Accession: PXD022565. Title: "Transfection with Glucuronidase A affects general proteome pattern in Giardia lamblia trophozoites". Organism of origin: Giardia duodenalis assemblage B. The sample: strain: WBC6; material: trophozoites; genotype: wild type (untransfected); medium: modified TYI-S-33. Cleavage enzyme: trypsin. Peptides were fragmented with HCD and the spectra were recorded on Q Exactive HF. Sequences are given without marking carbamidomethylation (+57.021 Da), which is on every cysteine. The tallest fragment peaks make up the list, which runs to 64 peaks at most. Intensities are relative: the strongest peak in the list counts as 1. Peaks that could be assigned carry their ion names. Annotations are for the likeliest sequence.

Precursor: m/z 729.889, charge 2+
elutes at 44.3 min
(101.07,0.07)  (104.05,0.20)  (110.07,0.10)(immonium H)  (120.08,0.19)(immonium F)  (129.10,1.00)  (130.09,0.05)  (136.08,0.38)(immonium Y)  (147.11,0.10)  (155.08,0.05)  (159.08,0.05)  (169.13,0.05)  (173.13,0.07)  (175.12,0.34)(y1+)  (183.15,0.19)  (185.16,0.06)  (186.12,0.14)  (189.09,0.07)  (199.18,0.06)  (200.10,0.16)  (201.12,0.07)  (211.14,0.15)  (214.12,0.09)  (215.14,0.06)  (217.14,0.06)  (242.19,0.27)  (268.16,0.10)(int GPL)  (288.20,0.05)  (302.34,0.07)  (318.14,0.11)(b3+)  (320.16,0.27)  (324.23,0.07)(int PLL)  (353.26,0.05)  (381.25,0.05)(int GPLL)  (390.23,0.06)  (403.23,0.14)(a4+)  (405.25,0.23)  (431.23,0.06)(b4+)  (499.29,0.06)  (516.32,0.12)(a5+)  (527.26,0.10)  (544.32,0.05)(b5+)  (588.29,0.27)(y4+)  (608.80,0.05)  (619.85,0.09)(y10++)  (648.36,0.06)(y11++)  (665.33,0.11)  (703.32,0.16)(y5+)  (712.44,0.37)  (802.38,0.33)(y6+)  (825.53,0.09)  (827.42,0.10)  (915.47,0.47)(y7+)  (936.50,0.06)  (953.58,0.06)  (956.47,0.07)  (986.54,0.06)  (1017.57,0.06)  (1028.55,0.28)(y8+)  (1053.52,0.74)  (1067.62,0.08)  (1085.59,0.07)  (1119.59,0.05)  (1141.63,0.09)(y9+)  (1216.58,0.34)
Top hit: YGPLLLVDHFER
Assignment confidence: firm, 99%
Alternative assignments: none found
Explained intensity: 36%; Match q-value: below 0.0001; Neutral mass: 1457.763 Da; Residues whose order the peaks leave open: H9-E11